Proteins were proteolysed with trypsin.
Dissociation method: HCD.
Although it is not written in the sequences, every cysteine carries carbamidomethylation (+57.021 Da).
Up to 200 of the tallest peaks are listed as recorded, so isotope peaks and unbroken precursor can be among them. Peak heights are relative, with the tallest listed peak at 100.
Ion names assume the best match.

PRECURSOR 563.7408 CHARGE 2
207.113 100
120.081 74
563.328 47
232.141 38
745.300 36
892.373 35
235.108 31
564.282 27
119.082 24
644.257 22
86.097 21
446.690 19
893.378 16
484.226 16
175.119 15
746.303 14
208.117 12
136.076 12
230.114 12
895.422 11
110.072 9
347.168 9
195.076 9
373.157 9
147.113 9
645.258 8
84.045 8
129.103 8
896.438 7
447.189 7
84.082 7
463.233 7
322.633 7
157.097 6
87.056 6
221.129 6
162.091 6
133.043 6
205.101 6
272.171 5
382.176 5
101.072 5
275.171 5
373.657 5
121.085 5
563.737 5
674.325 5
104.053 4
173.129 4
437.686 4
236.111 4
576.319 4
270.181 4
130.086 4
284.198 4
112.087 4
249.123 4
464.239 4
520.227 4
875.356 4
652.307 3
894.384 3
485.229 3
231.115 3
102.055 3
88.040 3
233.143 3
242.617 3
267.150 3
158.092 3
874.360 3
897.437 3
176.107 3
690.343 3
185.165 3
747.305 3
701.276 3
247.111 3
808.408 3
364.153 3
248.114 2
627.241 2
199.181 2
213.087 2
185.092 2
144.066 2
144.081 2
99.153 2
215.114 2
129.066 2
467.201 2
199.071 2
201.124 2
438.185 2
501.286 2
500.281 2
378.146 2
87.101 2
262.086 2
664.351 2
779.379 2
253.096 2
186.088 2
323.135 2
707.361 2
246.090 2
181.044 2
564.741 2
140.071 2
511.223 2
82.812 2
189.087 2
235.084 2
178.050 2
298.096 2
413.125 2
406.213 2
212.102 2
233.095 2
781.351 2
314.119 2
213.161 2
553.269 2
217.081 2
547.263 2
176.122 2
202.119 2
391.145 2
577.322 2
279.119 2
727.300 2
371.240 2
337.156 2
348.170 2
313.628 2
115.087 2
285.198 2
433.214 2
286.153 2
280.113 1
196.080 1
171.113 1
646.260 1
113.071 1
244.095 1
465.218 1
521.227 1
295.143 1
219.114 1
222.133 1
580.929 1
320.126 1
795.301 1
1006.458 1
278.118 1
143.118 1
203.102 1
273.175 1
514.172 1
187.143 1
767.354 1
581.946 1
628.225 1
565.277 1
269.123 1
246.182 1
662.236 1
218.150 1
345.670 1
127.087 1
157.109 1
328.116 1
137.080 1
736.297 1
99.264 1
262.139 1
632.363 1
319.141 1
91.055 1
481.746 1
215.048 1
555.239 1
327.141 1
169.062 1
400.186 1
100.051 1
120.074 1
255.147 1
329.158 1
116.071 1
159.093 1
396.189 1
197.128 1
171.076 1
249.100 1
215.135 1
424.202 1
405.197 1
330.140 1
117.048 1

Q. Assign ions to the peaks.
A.
207.113: a2+
120.081: imm. F
232.141: y2+
745.300: y6+
892.373: y7+
235.108: b2+
644.257: y5+
446.690: y7++
893.378: y7+ iso1
484.226: y4+
175.119: y1+
746.303: y6+ iso1
208.117: a2+ iso1
110.072: imm. H
347.168: y3+
373.157: y6++
645.258: y5+ iso1
447.189: y7++ iso1
322.633: y5++
221.129: FT-CO internal
133.043: imm. C(cam)
382.176: b3+
373.657: y6++ iso1
121.085: imm. F iso1
563.737: prec++
437.686: y7-H2O++
236.111: b2+ iso1
112.087: imm. R-NH3
249.123: FT internal
520.227: y8++
894.384: y7+ iso2
485.229: y4+ iso1
88.040: imm. D
233.143: y2+ iso1
242.617: y4++
267.150: FF-CO internal
158.092: y1-NH3+
874.360: y7-H2O+
747.305: y6+ iso2
364.153: y6-H2O++
215.114: y2-NH3+
467.201: y4-NH3+
438.185: y7-H2O++ iso1
262.086: TC internal
253.096: HD internal
323.135: y5++ iso1
511.223: y8-H2O++
298.096: CH internal
413.125: CHD internal
314.119: y5-NH3++
176.122: y1+ iso1
727.300: y6-H2O+
348.170: y3+ iso1
313.628: y5-H2O++
646.260: y5+ iso2
465.218: b4-H2O+
295.143: FF internal
222.133: FT-CO internal iso1
514.172: TCHD internal
157.109: y1-H2O+
329.158: y3-H2O+
396.189: FFT internal
330.140: y3-NH3+

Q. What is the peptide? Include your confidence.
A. SFFTCHDGR, very high, 99%
Looks chimeric with: TQSTMIGMGAK, charge 2, m/z 562.78; its peaks: y1+ 147.113, y2+ 218.150, b2+ 230.114, y3+ 275.171, y4+ 406.213, y5+ 463.233, y6+ 576.319, y7+ 707.361, y8+ 808.408